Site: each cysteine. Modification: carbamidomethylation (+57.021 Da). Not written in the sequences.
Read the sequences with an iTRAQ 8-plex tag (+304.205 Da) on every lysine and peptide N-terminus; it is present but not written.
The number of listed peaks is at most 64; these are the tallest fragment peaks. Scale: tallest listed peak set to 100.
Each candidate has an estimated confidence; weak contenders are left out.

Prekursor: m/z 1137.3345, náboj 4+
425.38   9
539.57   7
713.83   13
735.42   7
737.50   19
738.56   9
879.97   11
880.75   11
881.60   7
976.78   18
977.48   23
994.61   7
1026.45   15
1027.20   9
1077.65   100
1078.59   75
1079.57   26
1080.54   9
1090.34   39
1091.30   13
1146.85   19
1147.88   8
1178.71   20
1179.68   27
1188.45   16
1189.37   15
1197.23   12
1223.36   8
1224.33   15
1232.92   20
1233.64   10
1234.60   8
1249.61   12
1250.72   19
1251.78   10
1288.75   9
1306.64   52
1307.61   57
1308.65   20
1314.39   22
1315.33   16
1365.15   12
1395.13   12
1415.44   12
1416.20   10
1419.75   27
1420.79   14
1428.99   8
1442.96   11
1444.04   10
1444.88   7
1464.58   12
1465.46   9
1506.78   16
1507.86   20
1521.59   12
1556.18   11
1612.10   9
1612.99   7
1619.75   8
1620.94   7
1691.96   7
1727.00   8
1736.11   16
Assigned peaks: 425.38 (y3 +LHR); 737.50 (y6 +QAI); 539.57 (y9^2+ +PQD); 1178.71 (y10 +T); 1249.61 (y11 +A); 1306.64 (y12 +G); 1419.75 (y13 +L); 1506.78 (y14 +S); 1619.75 (y15 +L); 1395.13 (y26^2+); 994.61 (b6); 713.83 (b7^2+ +K); 879.97 (b10^2+ +CGD); 1090.34 (b14^2+); 1146.85 (b15^2+ +L); 1197.23 (b16^2+ +T); 1232.92 (b17^2+ +A); 1314.39 (b18^2+ +Y); 1365.15 (b19^2+ +T); 1428.99 (b20^2+ +Q); 1464.58 (b21^2+ +A); 1288.75 (y12-H2O); 977.48 (b6-NH3); 1077.65 (y9 or y20^2+); 738.56 (y6 M+1); 1420.79 (y13 M+1)
Possible peptides:
  EGNELFKCGDYEGALTAYTQALSLGATPQDQAILHR (99%)
Modifications: only the fixed ones | Formula: C185[13C]14H313N53[15N]2O64S | Monoisotopic mass: 4545.3060 Da | Explained intensity: 47% | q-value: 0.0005 | Precursor neutral mass: 4545.309 Da

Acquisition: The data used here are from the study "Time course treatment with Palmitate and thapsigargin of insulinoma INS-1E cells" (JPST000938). This sample is of Rattus rattus origin. Sample details: material: INS-1E insulinoma cells; strain: INS-1E. Protein cleavage by trypsin. Precursors were fragmented using CID; instrument: LTQ Orbitrap Velos. Fragment m/z values are accurate only to about 0.5.